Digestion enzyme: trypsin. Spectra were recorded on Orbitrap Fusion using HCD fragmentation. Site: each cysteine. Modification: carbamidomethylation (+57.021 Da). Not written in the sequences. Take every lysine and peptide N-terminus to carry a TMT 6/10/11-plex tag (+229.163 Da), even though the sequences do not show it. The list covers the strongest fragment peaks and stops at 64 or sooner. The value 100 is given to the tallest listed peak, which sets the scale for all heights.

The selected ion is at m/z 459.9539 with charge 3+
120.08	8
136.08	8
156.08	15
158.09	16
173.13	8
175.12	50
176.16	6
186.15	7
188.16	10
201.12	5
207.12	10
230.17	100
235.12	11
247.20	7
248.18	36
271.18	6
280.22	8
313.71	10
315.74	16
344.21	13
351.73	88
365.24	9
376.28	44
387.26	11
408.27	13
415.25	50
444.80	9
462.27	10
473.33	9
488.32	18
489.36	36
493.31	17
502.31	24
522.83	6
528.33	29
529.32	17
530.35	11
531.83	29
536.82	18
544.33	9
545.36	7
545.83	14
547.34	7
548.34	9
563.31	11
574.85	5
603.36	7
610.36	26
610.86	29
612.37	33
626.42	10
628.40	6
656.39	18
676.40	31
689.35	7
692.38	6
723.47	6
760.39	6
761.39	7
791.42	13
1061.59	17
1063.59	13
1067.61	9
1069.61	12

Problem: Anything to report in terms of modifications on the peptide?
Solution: None.

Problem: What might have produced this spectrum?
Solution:
1. KDITSSIR (99%)

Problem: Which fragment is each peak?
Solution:
  175.12 y1
  462.27 y4
  563.31 y5
  676.40 y6
  791.42 y7
  351.73 b2^2
  408.27 b3^2
  502.31 b5^2
  545.83 b6^2
  158.09 y1-NH3
  271.18 y2-NH3
  493.31 b5-H2O^2
  536.82 b6-H2O^2
  230.17 tag ion

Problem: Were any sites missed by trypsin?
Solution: The missed-cleavage count is 1, with no cut after K1.

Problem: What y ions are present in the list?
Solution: y1, y4, y5, y6 and y7.

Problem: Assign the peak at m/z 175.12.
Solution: Assignment for m/z 175.12: y1, i.e. the last residue (R), charge 1+.